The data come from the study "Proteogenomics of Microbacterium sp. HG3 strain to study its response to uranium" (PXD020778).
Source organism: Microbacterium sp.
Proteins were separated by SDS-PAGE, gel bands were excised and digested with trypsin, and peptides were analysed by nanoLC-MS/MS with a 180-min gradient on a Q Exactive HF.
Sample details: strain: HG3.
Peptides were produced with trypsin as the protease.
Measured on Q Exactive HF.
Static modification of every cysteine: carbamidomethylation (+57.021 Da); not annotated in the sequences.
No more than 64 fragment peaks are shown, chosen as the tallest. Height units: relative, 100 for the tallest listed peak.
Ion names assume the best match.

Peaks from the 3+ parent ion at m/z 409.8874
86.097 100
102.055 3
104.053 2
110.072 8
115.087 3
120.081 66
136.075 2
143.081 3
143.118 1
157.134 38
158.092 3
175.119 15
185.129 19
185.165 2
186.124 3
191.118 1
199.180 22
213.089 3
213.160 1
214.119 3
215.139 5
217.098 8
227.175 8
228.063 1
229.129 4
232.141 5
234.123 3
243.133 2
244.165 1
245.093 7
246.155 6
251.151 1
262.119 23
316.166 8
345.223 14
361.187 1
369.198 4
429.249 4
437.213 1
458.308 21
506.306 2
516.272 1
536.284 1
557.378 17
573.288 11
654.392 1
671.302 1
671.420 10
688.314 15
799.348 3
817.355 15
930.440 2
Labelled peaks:
Imm-L/I 86.10
Imm-E 102.06
Imm-H 110.07
Imm-F 120.08
int(LA-CO) 157.13
y1-NH3 158.09
y1 175.12
int(LA) 185.13
a2 199.18
int(LE-CO) 215.14
b2 227.18
y2 232.14
int(LE) 243.13
y3 369.20
y4 516.27
y5 573.29
y6 688.31
y7-H2O 799.35
y7 817.36
y8 930.44
Putative peptide: ILALEN(deam)GFHGR
Probability correct: 0.99
Modifications: deamidation on N6; Molecular formula: C55H86N16O16; Theoretical neutral mass: 1226.6408 Da; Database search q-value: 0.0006; Measured neutral mass: 1226.640 Da; Order not fixed by the main ion series: none